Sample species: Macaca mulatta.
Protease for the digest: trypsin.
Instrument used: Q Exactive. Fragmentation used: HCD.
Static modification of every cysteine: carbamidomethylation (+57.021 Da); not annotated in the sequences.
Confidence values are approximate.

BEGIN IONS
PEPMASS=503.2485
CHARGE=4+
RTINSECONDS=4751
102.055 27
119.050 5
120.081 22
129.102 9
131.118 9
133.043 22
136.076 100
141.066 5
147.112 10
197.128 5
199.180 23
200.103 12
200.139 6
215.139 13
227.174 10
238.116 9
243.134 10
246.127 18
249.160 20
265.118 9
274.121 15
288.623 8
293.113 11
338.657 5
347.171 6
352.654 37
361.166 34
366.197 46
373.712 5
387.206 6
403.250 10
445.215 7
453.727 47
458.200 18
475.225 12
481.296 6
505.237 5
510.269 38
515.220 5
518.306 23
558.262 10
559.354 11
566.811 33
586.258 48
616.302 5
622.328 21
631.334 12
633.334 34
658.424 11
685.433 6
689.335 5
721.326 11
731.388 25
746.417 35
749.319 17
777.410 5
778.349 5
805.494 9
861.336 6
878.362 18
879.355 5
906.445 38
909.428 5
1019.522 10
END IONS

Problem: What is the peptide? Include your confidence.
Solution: ADRDQYELLCLDNTRK (99%)

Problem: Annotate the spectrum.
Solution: 147.112 -> y1; 518.306 -> y4; 633.334 -> y5; 746.417 -> y6; 373.712 -> y6(2+); 906.445 -> y7; 453.727 -> y7(2+); 1019.522 -> y8; 510.269 -> y8(2+); 566.811 -> y9(2+); 631.334 -> y10(2+); 458.200 -> b4; 586.258 -> b5; 749.319 -> b6; 878.362 -> b7; 689.335 -> b11(2+); 129.102 -> y1-18; 616.302 -> y5-17; 445.215 -> y7-17(2+); 622.328 -> y10-18(2+); 861.336 -> b7-17; 558.262 -> a5; 721.326 -> a6; 199.180 -> internal LL-28; 215.139 -> internal EL-28; 227.174 -> internal LL; 243.134 -> internal EL; 246.127 -> internal LC-28; 265.118 -> internal YE-28; 274.121 -> internal LC; 293.113 -> internal YE; 387.206 -> internal LLC; 515.220 -> internal DRDQ; 102.055 -> immonium E; 133.043 -> immonium C(cam); 136.076 -> immonium Y

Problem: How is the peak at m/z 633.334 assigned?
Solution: The annotation at m/z 633.334 is y5, which stands for the last 5 residues (DNTRK), charge 1+.

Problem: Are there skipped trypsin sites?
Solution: Cleavage was missed after R3 and R15, for a total of 2.

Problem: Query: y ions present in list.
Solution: y1, y4, y5, y6, y7, y8, y9 and y10.

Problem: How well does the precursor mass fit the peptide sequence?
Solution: With a calculated m/z of 503.2482, the error comes to +0.6 ppm.